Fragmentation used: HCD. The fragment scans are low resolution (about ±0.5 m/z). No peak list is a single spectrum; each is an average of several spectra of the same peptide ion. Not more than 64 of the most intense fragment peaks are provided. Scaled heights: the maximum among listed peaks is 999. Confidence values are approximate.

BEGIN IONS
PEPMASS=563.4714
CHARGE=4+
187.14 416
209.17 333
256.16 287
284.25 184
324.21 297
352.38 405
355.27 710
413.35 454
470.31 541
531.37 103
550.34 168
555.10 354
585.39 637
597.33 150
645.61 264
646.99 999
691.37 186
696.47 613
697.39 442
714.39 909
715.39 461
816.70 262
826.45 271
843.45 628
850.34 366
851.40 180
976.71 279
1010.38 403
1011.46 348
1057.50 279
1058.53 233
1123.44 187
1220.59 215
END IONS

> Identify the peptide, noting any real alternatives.
WLC(cam)C(cam)NC(cam)HYDVEEDDHAK
ID confidence: near certain
Could also be: none close

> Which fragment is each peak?
y3 at 355.27, y4 at 470.31, y5 at 585.39, y6 at 714.39, y7 at 843.45, y9 at 1057.50, y10 at 1220.59, y13²⁺ at 816.70, y15²⁺ at 976.71, y7-NH3 at 826.45, y6 iso1 at 715.39, y9 iso1 at 1058.53

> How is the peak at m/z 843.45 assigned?
m/z 843.45 is due to y7, that is, the last 7 residues (EEDDHAK), charge 1+.